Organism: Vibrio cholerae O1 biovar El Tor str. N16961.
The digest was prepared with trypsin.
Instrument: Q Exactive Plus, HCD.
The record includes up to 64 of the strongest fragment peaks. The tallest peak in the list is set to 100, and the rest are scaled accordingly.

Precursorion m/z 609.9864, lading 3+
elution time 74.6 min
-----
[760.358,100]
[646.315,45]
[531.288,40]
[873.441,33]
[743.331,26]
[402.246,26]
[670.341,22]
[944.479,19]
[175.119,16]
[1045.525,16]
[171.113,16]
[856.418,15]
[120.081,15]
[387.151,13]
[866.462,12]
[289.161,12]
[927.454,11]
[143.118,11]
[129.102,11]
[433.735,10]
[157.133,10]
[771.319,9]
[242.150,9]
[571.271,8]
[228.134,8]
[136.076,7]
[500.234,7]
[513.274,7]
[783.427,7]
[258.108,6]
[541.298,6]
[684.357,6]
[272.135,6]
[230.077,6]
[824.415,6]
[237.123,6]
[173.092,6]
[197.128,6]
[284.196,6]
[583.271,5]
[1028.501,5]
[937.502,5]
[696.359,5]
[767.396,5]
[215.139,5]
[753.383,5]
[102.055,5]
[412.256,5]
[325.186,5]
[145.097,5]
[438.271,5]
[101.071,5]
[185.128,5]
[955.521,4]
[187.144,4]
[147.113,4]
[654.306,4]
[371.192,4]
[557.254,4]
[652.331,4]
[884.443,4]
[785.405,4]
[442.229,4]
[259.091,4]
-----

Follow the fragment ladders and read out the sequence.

In neutral form, the 3+ precursor at m/z 609.9864 has a mass of 1826.937 Da.

Here is the y series, read from the C-terminus and starting from water plus a proton (19.018):
y1 175.119: +156.101 = R
y2 289.161: +114.042 = N
y3 402.246: +113.085 = L/I
y4 531.288: +129.042 = E
y5 646.315: +115.027 = D
y6 760.358: +114.043 = N
y7 873.441: +113.083 = L/I
y8 944.479: +71.038 = A
y9 1045.525: +101.046 = T
Gap between the last y ion and the whole peptide (MH+): 782.42 = an unresolved gap

b ladder (N-terminus first), start = proton (1.007):
b2 171.113: +170.106 = maybe A + V, or G + L/I; order not shown
b3 284.196: +113.083 = L/I
b4 412.256: +128.060 = Q
b5 541.298: +129.042 = E
b6 670.341: +129.043 = E
b7 783.427: +113.086 = L/I

What the steps support is <gap 170.106>LQEELTALNDELNR; they leave the rest open. L = Leu or Ile.

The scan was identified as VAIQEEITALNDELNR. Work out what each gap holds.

Gap 170.106 -> VA (170.106)
The peptide's calculated mass is 1826.937 Da.

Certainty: 99%
Ions assigned: 760.358 is y6, 646.315 is y5, 531.288 is y4, 873.441 is y7, 743.331 is y6-NH3, 402.246 is y3, 670.341 is b6, 944.479 is y8, 175.119 is y1, 1045.525 is y9, 171.113 is b2, 856.418 is y7-NH3, 387.151 is internal-QEE, 866.462 is b8-H2O, 289.161 is y2, 927.454 is y8-NH3, 143.118 is a2, 157.133 is internal-AI-CO, 242.150 is internal-IQ, 228.134 is internal-LN, 500.234 is internal-IQEE, 513.274 is y4-H2O, 783.427 is b7, 258.108 is internal-QE, 541.298 is b5, 272.135 is y2-NH3, 230.077 is internal-ND, 173.092 is internal-TA, 197.128 is internal-IT-H2O, 284.196 is b3, 1028.501 is y9-NH3, 937.502 is b9-H2O, 215.139 is internal-IT, 102.055 is immonium E, 412.256 is b4, 145.097 is internal-TA-CO, 101.071 is immonium Q, 185.128 is internal-AI, 187.144 is internal-IT-CO, 371.192 is internal-IQE, 652.331 is b6-H2O, 442.229 is internal-AIQE, 259.091 is internal-EE